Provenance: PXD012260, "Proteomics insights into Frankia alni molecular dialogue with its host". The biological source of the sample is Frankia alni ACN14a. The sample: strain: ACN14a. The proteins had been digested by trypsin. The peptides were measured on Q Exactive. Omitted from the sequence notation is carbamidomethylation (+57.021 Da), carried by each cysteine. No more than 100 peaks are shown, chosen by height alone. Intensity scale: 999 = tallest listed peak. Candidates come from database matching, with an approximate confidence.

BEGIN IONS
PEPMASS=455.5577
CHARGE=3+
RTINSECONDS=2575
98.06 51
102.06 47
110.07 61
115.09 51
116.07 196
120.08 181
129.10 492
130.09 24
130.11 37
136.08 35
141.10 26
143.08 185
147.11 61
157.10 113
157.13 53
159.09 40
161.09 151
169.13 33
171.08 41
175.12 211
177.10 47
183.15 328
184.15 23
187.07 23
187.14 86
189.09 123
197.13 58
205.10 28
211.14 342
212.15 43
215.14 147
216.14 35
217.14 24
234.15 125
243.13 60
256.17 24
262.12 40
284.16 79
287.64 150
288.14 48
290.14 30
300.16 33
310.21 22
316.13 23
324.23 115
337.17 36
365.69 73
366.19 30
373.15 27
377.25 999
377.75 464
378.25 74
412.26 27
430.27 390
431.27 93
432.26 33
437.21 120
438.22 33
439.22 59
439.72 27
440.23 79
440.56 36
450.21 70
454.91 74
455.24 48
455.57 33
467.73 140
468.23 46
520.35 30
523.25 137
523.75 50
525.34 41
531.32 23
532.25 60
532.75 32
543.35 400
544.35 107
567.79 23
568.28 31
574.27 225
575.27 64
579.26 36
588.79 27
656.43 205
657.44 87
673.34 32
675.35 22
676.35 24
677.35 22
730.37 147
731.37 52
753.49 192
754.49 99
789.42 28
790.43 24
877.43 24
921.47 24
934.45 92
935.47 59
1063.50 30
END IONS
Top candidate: STLEGFGVHFDR
Reliability: 99%
Runners-up: n/a
Modified residues: none
Chemical formula: C61H89N17O19
Monoisotopic mass: 1363.6521 Da
Intensity explained: 28%
Cleavages seen: 10 of 11
Source protein: Arginine--tRNA ligase (argS, Q0RD93)
Protein positions: 239-250
Observed mass: 1363.651 Da
Order not fixed by the main ion series: S1-T2
Assigned peaks: 102.06 (immonium E), 110.07 (immonium H), 120.08 (immonium F), 161.09 (a2), 171.08 (b2-H2O), 175.12 (y1), 189.09 (b2), 262.12 (int. GFG), 284.16 (b3-H2O), 287.64 (y4++), 288.14 (y4++ isotope), 290.14 (y2), 300.16 (int. LEG), 337.17 (y5++), 365.69 (y6++), 366.19 (y6++ isotope), 437.21 (y3), 438.22 (y3 isotope), 439.22 (y7++), 439.72 (y7++ isotope), 467.73 (y8++), 468.23 (y8++ isotope), 523.25 (y9-H2O++), 523.75 (y9-H2O++ isotope), 532.25 (y9++), 532.75 (y9++ isotope), 574.27 (y4), 575.27 (y4 isotope), 588.79 (y10++), 673.34 (y5), 730.37 (y6), 731.37 (y6 isotope), 877.43 (y7), 934.45 (y8), 1063.50 (y9)
Likely also present: GVPLLPVSK [z=2] - 147.11 (y1), 157.10 (b2), 234.15 (y2), 430.27 (y4), 543.35 (y5), 656.43 (y6), 753.49 (y7)